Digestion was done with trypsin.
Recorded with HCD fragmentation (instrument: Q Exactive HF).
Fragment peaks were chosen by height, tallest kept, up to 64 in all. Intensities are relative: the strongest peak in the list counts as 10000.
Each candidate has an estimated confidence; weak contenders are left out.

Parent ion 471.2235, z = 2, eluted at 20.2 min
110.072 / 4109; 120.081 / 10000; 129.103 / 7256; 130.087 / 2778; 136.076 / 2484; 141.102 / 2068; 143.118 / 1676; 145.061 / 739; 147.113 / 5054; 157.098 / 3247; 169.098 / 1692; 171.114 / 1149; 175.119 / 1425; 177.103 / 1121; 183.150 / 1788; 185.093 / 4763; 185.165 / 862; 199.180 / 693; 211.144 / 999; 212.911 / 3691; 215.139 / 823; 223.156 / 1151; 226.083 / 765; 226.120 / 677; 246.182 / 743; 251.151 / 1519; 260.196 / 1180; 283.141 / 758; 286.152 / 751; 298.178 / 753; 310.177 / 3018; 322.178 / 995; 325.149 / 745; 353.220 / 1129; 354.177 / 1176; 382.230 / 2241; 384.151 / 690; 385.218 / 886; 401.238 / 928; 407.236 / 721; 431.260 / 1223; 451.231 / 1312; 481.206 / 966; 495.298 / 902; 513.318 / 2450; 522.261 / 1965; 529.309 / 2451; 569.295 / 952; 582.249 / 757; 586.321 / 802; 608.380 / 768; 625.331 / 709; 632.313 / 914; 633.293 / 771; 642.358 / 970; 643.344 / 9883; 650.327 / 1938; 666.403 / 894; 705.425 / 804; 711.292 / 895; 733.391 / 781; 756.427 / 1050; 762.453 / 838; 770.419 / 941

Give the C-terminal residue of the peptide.
Lysine, i.e. K.

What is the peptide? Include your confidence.
SGFQDM(ox)LK (confidence 99%)

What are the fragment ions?
y1 (147.113) | y2 (260.196) | y3 (407.236) | y4 (522.261) | y5 (650.327) | b2 (145.061) | y1-18 (129.103) | y1-17 (130.087) | y5-64 (586.321) | y5-18 (632.313) | y5-17 (633.293) | y6-64 (733.391) | Imm-F (120.081)

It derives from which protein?
ATP synthase subunit g (atp5l, Q6P6E0), residues 51 to 58.

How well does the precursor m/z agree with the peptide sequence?
Using the theoretical m/z of 471.2235, one obtains an error of 0.0 ppm.

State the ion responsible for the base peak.
m/z 120.081 is labelled Imm-F, which refers to the immonium ion of phenylalanine.

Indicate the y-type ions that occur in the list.
y1, y2, y3, y4 and y5.